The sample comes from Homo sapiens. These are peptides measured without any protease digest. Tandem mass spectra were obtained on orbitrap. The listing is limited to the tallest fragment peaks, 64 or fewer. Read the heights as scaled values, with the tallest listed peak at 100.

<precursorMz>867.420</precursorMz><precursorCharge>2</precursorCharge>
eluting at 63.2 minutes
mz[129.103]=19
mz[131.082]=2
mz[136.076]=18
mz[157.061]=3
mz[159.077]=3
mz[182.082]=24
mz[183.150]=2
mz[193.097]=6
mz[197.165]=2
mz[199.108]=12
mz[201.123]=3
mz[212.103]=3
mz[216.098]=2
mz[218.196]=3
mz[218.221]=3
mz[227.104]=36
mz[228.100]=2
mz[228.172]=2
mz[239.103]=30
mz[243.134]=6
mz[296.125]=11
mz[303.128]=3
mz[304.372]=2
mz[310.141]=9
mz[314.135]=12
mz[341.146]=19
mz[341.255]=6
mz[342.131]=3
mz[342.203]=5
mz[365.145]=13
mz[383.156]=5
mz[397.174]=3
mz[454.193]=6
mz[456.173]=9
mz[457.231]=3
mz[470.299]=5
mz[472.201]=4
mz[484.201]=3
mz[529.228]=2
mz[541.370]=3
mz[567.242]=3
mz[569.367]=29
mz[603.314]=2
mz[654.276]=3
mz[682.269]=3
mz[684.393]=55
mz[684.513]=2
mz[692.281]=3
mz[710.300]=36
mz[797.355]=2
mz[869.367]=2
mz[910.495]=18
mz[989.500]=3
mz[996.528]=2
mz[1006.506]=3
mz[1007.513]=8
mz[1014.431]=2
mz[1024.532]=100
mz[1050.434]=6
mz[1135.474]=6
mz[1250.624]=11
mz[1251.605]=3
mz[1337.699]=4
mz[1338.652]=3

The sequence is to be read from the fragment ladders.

The neutral mass is 1732.825 Da for the 2+ precursor at m/z 867.420.

y series, read from the C-terminus, beginning at water plus a proton (19.018):
y1 182.082: +163.064 = Y
y2 239.103: +57.021 = G
y3 310.141: +71.038 = A
y4 397.174: +87.033 = S
y5 484.201: +87.027 = S
y7 710.300: +226.099 = a gap (could be E + P, in either order)
y ion 1050.434: +340.134 = an open gap
Delta mass, final y ion to intact peptide (MH+): 683.40 = an open gap

b series (read from the N-terminus; start 1.007, a proton):
b2 228.172: +227.165 = a gap (could be K + V, in either order)
b3 341.255: +113.083 = L/I
b4 470.299: +129.044 = E
b5 569.367: +99.068 = V
b6 684.393: +115.026 = D
b8 910.495: +226.102 = a gap (could be E + P, in either order)
b9 1024.532: +114.037 = N
b11 1250.624: +226.092 = a gap (could be E + P, in either order)

That gives (227.165 Da)LEVD(226.102 Da)N(226.092 Da)SSAGY; these steps do not settle the rest. Mass does not tell L from I, so L stands for either.

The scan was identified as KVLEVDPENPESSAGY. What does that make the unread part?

227.165: KV, 227.163 by calculation
226.102: PE, 226.095 by calculation
226.092: PE, 226.095 by calculation
Its calculated mass is 1732.816 Da, and the precursor gives 1732.825.

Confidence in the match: 0.99
Peak labels: 1024.532 b9, 684.393 b6, 227.104 internal PE, 710.300 y7, 239.103 y2, 569.367 b5, 182.082 y1, 341.146 internal PEN, 136.076 imm Y, 910.495 b8, 314.135 internal PES, 199.108 internal PE-CO, 296.125 internal PES-H2O, 1250.624 b11, 456.173 internal DPEN, 310.141 y3, 1007.513 b9-NH3, 341.255 b3, 243.134 internal LE, 1050.434 y10, 470.299 b4, 342.203 internal VLE, 484.201 y5, 212.103 internal NP, 654.276 internal PENPES, 692.281 y7-H2O, 342.131 internal DPE, 397.174 y4, 457.231 internal LEVD, 303.128 internal SSAG, 567.242 internal PENPE, 159.077 internal SA, 541.370 a5, 216.098 internal SAG, 131.082 internal SA-CO, 228.172 b2, 529.228 internal PESSAG